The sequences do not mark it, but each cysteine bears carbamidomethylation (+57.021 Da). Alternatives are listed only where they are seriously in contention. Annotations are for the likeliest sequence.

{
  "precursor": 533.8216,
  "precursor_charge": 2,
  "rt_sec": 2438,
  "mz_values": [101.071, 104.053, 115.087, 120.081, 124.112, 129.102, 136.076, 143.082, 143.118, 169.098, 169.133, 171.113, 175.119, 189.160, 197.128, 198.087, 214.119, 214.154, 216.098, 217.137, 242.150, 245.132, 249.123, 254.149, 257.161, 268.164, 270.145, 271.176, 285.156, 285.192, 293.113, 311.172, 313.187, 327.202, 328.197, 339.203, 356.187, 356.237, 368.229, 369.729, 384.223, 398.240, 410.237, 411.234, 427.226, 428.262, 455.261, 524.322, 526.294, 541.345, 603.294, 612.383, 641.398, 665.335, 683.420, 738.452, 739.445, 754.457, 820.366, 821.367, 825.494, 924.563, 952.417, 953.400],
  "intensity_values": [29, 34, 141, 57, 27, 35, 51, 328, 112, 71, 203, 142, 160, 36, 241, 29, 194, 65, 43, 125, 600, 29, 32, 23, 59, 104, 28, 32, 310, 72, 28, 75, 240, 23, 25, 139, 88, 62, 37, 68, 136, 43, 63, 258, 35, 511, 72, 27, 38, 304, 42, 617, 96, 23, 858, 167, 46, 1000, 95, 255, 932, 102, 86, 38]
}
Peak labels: 175.119 = y1 +R, 428.262 = y4 +PGV, 541.345 = y5 +L, 612.383 = y6 +A, 683.420 = y7 +A, 754.457 = y8 +A, 825.494 = y9 +A, 924.563 = y10 +V, 143.082 = b2 +AA, 242.150 = b3 +V, 313.187 = b4 +A, 384.223 = b5 +A, 455.261 = b6 +A, 526.294 = b7 +A, 257.161 = y2-NH3, 411.234 = y4-NH3, 524.322 = y5-NH3, 115.087 = a2, 214.154 = a3, 285.192 = a4, 143.118 = internal AV-CO, 171.113 = internal AV, 214.119 = internal AAA, 254.149 = internal PGV, 268.164 = internal LPG, 285.156 = internal AAAA, 327.202 = internal AAAL, 339.203 = internal ALPG
Top candidate: AAVAAAALPGVR (99%)
Modifications: none | Formula: C47H83N15O13 | Backbone bonds with an ion: 8 of 11 | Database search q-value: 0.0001 | Measured neutral mass: 1065.629 Da | Order not fixed by the main ion series: P9-V11

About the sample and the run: Enzymatic digestion was performed using trypsin. Recorded with HCD fragmentation (instrument: Q Exactive).